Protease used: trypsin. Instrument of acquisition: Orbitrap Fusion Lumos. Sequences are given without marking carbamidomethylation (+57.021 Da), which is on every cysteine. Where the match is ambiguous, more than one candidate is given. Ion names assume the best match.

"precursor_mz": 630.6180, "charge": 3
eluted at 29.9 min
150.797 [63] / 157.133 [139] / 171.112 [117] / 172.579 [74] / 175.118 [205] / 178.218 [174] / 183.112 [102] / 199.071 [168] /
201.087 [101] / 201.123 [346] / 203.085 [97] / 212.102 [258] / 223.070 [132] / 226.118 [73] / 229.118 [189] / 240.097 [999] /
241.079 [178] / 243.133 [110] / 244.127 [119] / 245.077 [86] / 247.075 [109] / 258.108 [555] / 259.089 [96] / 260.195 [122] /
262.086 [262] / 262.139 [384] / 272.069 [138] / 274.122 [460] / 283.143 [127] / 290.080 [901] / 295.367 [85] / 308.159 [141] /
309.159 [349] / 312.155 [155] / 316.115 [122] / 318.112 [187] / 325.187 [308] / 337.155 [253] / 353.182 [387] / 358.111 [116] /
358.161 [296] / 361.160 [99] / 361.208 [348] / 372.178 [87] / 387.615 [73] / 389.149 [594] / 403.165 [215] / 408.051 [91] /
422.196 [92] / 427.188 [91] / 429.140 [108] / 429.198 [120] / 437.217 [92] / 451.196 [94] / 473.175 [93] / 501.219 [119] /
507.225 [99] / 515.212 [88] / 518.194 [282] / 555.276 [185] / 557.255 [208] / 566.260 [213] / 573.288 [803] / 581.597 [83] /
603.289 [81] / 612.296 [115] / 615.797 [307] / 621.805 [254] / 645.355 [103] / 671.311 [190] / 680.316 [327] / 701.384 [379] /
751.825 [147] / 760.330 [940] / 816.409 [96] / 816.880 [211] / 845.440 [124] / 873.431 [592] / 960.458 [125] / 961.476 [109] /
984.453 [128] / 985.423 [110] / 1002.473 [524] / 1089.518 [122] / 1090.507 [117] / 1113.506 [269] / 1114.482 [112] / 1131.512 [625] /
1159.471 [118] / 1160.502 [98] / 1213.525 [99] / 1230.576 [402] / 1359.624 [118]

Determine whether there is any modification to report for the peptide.
No, there is none to report.

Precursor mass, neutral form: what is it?
Subtract 1.00728 from the m/z and multiply the result by 3: 1888.832 Da.

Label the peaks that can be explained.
{"262.139": "y2 +DK", "361.208": "y3 +V", "573.288": "y5 +PD", "701.384": "y6 +K", "816.409": "y7 +D", "873.431": "y8 +G", "437.217": "y8 2+", "1002.473": "y9 +E", "1131.512": "y10 +E", "566.260": "y10 2+", "1230.576": "y11 +V", "615.797": "y11 2+", "1359.624": "y12 +E", "680.316": "y12 2+", "760.330": "y13 2+ +C", "507.225": "y13 3+", "816.880": "y14 2+ +I", "258.108": "b2 +EQ", "244.127": "y2-H2O", "555.276": "y5-H2O", "984.453": "y9-H2O", "1113.506": "y10-H2O", "1114.482": "y10-NH3", "557.255": "y10-H2O 2+", "671.311": "y12-H2O 2+", "751.825": "y13-NH3 2+", "240.097": "b2-H2O", "241.079": "b2-NH3", "353.182": "b3-H2O", "201.123": "internal EV-CO", "229.118": "internal EV", "262.086": "internal CE-CO", "272.069": "internal CE-H2O", "274.122": "internal IC", "290.080": "internal CE", "312.155": "internal PDV", "316.115": "internal EEG", "358.161": "internal EVE", "389.149": "internal CEV", "403.165": "internal ICE", "518.194": "internal CEVE"}

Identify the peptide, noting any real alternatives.
EQICEVEEGDKPDVDK
Certainty: secure, 99%